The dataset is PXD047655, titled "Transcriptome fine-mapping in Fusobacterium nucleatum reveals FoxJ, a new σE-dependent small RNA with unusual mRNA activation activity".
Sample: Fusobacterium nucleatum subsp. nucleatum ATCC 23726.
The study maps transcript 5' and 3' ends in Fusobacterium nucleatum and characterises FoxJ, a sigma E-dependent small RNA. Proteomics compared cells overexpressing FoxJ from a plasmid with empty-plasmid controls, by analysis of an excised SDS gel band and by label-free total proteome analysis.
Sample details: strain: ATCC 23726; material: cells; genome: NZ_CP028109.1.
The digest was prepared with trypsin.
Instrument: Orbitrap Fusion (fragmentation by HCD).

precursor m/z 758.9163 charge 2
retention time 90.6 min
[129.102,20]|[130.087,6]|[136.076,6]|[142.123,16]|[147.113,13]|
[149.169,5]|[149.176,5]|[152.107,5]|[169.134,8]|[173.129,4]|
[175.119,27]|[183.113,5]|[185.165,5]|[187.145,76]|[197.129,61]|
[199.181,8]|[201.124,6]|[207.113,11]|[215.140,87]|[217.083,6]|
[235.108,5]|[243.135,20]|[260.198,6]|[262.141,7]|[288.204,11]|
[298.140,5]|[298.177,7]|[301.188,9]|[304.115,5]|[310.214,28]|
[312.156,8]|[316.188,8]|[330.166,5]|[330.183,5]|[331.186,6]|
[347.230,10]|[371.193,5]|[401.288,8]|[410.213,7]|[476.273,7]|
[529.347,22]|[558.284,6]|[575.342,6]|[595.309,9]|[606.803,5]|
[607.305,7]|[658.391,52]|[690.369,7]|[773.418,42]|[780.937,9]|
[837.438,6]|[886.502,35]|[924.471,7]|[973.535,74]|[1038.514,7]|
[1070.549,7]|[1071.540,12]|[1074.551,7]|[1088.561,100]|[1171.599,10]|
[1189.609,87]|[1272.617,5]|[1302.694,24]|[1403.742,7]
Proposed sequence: ITLTN(deam)SLDEQLIR
Probability: 99%
Other contenders: none
Mods: deamidation on N5 | Elemental formula: C65H113N17O24 | Calculated monoisotopic mass: 1515.8144 Da | Share of listed intensity explained: 76% | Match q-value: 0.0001 | Taxon: Fusobacterium nucleatum | Observed mass: 1515.818 Da
Peaks accounted for: int. SL-CO 173.129, y1 175.119, int. SL-H2O 183.113, a2 187.145, b2-H2O 197.129, int. SL 201.124, b2 215.140, int. TN(deam) 217.083, y2 288.204, int. TLT-H2O 298.177, int. TN(deam)S 304.115, b3-H2O 310.214, int. LTN(deam)-H2O 312.156, int. TLT 316.188, int. LTN(deam) 330.166, int. EQL 371.193, y3 401.288, y4 529.347, y10++ 595.309, y5 658.391, y6 773.418, y7 886.502, y8 973.535, y9-H2O 1070.549, y9-NH3 1071.540, y9 1088.561, y10-H2O 1171.599, y10 1189.609, y11 1302.694, y12 1403.742